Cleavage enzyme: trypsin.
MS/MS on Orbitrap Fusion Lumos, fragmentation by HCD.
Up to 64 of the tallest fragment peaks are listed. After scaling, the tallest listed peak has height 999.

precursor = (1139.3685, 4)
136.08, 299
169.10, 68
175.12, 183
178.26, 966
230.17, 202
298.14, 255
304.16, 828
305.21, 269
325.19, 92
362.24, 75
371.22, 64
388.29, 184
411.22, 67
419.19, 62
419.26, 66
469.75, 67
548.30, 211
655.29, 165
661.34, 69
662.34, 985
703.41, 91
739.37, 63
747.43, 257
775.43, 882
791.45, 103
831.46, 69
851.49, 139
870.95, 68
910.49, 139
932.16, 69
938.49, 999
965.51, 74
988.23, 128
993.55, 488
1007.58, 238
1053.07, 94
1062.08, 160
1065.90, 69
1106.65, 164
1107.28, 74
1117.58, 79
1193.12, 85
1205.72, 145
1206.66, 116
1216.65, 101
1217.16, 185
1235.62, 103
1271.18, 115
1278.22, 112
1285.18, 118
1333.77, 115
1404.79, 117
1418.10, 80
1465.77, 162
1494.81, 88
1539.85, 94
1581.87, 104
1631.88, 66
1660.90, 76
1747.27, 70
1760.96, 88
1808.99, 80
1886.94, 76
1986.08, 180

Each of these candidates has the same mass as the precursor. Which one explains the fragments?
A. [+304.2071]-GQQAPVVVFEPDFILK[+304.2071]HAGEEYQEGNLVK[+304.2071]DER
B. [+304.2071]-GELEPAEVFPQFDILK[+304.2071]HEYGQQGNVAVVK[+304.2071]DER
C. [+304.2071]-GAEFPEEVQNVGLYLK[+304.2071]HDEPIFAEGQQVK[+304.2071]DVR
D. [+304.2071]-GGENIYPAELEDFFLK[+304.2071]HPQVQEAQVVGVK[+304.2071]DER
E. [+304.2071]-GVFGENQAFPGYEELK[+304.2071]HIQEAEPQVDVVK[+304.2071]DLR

Answer D: [+304.2071]-GGENIYPAELEDFFLK[+304.2071]HPQVQEAQVVGVK[+304.2071]DER. b and y ions matched in the spectrum: 7 for A, 6 for B, 2 for C, 25 for D and 2 for E.

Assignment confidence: high
Interpreted peaks: 938.49: b6, 662.34: b4, 775.43: b5, 304.16: y2, 993.55: y15 2+, 136.08: Imm-Y, 305.21: tag ion, 747.43: a5, 298.14: PAE internal, 1007.58: y6, 548.30: b3, 1217.16: b16 2+ isotope, 175.12: y1, 1986.08: y15, 655.29: PAELED internal, 1106.65: y7, 1062.08: y16 2+, 1205.72: y8, 851.49: y4, 910.49: a6, 988.23: y20 3+, 1285.18: b17 2+, 1333.77: y9, 1235.62: b9, 1216.65: b16 2+, 1053.07: y16-H2O 2+, 325.19: PQV internal, 1808.99: y26 2+, 362.24: b1, 1107.28: y23 3+, 932.16: b19 3+, 831.46: y12 2+, 169.10: PA internal, 411.22: PAEL internal, 419.26: b2, 419.19: y3